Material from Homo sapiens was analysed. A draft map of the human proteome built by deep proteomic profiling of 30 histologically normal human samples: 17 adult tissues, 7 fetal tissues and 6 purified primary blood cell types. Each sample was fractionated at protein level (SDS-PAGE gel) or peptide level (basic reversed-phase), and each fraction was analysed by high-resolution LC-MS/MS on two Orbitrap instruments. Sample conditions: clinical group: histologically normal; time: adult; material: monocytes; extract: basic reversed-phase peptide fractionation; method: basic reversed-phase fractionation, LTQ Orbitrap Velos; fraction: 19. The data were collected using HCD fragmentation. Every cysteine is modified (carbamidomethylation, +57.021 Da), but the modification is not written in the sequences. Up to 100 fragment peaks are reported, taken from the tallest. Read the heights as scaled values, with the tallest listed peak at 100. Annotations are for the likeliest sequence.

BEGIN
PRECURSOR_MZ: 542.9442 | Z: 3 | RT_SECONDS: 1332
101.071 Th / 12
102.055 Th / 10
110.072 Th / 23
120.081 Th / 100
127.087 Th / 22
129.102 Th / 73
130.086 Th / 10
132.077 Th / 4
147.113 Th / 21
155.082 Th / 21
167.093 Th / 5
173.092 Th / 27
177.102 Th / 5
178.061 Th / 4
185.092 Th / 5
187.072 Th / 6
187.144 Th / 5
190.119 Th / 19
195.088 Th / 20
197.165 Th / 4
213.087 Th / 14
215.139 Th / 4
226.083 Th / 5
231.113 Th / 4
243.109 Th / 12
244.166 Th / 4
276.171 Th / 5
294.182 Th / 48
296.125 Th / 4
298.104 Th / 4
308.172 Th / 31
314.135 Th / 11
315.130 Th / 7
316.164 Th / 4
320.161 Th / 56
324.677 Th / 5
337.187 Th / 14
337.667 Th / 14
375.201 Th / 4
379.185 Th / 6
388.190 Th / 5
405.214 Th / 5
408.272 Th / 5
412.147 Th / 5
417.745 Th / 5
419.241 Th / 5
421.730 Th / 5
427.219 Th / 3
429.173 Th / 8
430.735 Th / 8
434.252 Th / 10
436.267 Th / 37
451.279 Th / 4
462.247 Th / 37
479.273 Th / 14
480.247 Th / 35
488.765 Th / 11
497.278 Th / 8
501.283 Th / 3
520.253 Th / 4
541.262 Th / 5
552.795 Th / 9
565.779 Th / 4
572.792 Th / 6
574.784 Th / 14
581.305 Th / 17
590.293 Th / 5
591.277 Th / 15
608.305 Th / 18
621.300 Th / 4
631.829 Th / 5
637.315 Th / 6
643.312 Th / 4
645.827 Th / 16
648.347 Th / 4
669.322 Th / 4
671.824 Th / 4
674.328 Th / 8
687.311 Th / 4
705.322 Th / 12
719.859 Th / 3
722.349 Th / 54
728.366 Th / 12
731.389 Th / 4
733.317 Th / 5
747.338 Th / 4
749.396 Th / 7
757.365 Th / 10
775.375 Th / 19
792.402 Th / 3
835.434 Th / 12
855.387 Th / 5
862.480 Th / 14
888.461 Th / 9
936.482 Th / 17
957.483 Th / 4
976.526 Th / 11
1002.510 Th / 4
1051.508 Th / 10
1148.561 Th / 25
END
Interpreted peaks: 147.113: y1+ +K; 294.182: y2+ +F; 480.247: y4+ +GE; 608.305: y5+ +Q; 722.349: y6+ +N; 835.434: y7+ +L; 936.482: y8+ +T; 1051.508: y9+ +D; 1148.561: y10+ +P; 574.784: y10++; 643.312: y11++ +H; 671.824: y12++ +G; 728.366: y13++ +L; 479.273: b4+; 792.402: b7+ +PDT; 129.102: y1-H2O+; 130.086: y1-NH3+; 276.171: y2-H2O+; 405.214: y3-H2O+; 590.293: y5-H2O+; 591.277: y5-NH3+; 705.322: y6-NH3+; 719.859: y13-NH3++; 462.247: b4-NH3+; 674.328: b6-NH3+; 337.667: b6-NH3++; 775.375: b7-NH3+; 388.190: b7-NH3++; 888.461: b8-NH3+; 1002.510: b9-NH3+; 565.779: b10-NH3++; 451.279: a4+; 167.093: int GH-CO; 185.092: int PD-CO; 187.072: int GE; 187.144: int TL-CO; 195.088: int GH; 213.087: int PD; 215.139: int TL; 243.109: int NQ; 296.125: int PDT-H2O; 308.172: int LGH; 314.135: int PDT; 315.130: int QGE; 427.219: int PDTL; 429.173: int NQGE; 541.262: int PDTLN; 669.322: int PDTLNQ; 101.071: Q immonium; 102.055: E immonium; 110.072: H immonium; 120.081: F immonium
Peptide: [Carbamyl]-KLGHPDTLNQGEFK
Confidence in the match: 0.99
Modified residues: carbamylation on the N-terminus | Molecular formula: C71H111N21O23 | Calculated mass: 1625.8162 Da | Precursor mass error: -3.3 ppm | Intensity explained: 64% | Backbone bonds with an ion: 12 of 13 | From protein: Protein S100-A9 (S100A9, P06702) | Protein positions: 25-38 | Organism: Homo sapiens | Observed mass: 1625.811 Da